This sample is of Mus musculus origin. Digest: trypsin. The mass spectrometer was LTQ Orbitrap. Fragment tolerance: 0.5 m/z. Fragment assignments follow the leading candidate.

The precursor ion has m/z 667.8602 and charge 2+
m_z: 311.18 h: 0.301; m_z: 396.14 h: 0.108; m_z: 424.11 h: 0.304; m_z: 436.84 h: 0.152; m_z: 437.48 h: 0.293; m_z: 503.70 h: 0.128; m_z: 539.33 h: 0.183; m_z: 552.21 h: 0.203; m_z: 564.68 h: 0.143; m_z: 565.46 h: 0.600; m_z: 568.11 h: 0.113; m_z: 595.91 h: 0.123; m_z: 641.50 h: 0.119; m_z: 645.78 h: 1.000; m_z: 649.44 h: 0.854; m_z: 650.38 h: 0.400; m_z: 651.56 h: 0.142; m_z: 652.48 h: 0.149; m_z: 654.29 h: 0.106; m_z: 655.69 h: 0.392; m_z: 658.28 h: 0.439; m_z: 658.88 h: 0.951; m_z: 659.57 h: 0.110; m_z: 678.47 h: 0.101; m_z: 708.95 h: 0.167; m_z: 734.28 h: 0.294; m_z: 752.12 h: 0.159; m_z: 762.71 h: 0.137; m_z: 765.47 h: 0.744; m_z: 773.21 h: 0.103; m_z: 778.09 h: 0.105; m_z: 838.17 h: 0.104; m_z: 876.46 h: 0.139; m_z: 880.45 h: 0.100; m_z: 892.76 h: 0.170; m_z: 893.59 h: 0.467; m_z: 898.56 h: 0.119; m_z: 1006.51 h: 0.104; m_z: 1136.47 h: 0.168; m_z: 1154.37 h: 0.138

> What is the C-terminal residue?
Arginine [R].

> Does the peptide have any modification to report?
Yes. To be listed: a heavy SILAC label on R11.

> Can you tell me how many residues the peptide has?
Residue count: 11.

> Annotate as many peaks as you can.
311.18  b3-H2O+
437.48  y3+
539.33  y9++
552.21  b5-H2O+
565.46  y4+
658.88  p-H2O++
678.47  y5+
765.47  y6+
876.46  y7-NH3+
880.45  b8-H2O+
893.59  y7+
898.56  b8+
1006.51  y8+

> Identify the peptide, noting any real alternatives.
- EQALQSLQQQR[Label:13C(6)] (prob. 99%)